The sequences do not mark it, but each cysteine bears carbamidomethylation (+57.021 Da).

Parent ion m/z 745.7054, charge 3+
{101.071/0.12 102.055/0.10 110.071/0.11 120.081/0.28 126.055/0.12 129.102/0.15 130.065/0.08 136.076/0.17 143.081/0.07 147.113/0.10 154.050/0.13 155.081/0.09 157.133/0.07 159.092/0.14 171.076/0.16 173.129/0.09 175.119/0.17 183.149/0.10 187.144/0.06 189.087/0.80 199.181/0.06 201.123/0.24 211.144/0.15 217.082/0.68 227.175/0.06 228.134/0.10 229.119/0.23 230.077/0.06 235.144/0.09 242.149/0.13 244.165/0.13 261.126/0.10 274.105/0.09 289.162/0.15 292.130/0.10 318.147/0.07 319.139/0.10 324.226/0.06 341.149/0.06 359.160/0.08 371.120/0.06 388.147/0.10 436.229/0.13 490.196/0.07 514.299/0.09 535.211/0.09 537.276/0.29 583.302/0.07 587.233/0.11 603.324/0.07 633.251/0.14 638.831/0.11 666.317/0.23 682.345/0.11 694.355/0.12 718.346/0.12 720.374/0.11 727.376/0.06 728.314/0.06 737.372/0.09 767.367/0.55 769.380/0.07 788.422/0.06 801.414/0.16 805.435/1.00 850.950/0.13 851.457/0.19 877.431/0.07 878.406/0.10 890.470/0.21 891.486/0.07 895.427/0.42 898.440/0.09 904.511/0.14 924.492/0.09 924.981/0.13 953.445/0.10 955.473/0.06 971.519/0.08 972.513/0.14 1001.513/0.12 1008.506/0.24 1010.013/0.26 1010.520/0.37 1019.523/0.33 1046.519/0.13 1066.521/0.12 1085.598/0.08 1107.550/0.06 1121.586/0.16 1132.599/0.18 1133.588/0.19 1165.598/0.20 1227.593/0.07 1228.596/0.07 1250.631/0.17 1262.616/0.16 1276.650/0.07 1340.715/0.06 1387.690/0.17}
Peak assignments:
ion	m/z
y1	175.119
y3	289.162
y4	436.229
y5	537.276
y6	666.317
y7	767.367
y8	895.427
y9	1008.506
y10	1121.586
y11	1250.631
y12	1387.690
y12++	694.355
y14++	801.414
y15++	850.950
y16++	924.492
y18++	1010.013
b2	217.082
b3	274.105
b4	388.147
b5	535.211
b11	1227.593
y8-NH3	878.406
y17-H2O++	972.513
y18-NH3++	1001.513
b4-NH3	371.120
a2	189.087
VT-CO internal	173.129
LL-CO internal	199.181
VT internal	201.123
LL internal	227.175
LQ internal	242.149
GNF internal	319.139
imm Q	101.071
imm E	102.055
imm H	110.071
imm F	120.081
y15++ isotope	851.457
y18++ isotope	1010.520
b11 isotope	1228.596
Leading candidate: SEGNFVTIHELLQTETFGGR
Match probability: 99%
Not ruled out: none close
Formula: C98H151N27O33
Error: -1.1 ppm
Matched intensity: 50%
Backbone bonds with an ion: 16 of 19
Stretches of unproven order: S1-E2, T7-I8

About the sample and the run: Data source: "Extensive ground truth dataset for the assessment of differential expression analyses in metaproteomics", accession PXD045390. Digestion: trypsin. The peptide ions were fragmented by HCD; the mass spectrometer was Orbitrap Exploris 480.